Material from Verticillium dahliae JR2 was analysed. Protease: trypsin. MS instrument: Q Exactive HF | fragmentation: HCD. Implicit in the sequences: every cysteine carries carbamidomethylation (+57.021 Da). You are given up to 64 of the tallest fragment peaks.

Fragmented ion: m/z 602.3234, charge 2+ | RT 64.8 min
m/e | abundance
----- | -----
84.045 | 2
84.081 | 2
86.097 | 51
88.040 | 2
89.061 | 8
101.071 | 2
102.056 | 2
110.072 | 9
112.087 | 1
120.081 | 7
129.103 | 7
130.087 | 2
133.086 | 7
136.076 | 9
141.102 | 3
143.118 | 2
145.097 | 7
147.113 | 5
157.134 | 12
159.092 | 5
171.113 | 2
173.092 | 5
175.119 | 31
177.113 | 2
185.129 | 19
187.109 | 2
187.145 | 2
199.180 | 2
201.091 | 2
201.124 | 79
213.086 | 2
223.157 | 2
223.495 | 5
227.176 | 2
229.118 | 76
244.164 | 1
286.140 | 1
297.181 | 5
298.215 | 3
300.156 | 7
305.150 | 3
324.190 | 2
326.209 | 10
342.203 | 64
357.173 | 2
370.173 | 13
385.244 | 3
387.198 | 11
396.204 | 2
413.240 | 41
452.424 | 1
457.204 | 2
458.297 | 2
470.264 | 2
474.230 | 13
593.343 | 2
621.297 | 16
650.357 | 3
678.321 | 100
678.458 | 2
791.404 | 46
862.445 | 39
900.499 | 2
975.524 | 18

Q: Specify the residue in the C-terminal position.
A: R (arginine).

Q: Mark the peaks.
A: 175.119 (y_1 +R), 387.198 (y_3 +PD), 474.230 (y_4 +S), 621.297 (y_5 +F), 678.321 (y_6 +G), 791.404 (y_7 +I), 396.204 (y_7++), 862.445 (y_8 +A), 975.524 (y_9 +L), 229.118 (b_2 +DI), 342.203 (b_3 +L), 413.240 (b_4 +A), 370.173 (y_3-NH3), 457.204 (y_4-NH3), 324.190 (b_3-H2O), 88.040 (a_1), 201.124 (a_2), 385.244 (a_4), 143.118 (internal-IG-CO), 157.134 (internal-LA-CO), 171.113 (internal-IG), 185.129 (internal-LA), 199.180 (internal-IL-CO), 213.086 (internal-PD), 227.176 (internal-IL), 298.215 (internal-ILA), 86.097 (imm L/I), 112.087 (imm R-NH3), 120.081 (imm F)

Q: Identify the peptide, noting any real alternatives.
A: DILAIGFSPDR (99%)

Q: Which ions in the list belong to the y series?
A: y1, y3, y4, y5, y6, y7, y8 and y9.